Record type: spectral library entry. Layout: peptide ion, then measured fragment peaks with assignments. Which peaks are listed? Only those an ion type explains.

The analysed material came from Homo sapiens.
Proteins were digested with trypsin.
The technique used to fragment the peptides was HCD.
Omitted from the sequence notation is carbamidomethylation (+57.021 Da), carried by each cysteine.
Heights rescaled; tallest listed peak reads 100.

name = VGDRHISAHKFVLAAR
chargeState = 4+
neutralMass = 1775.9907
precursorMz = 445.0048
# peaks
110.072|100 Imm-H
120.081|35 Imm-F
129.102|61 a2
158.092|14 y1-NH3
175.119|39 y1
209.103|4 internal-AH
219.149|13 internal-FV-CO
229.130|11 y2-NH3
247.142|5 internal-FV
266.160|6 internal-HK
296.134|6 internal-SAH
300.166|11 y3-NH3
317.193|27 y3
413.248|5 y4-NH3
416.887|4 b11³⁺
428.222|13 b4
430.276|51 y4
529.345|48 y5
551.301|6 b10²⁺
559.979|5 y15³⁺
565.286|19 b5
676.411|57 y6
804.513|21 y7
836.426|14 b8
ID confidence: confident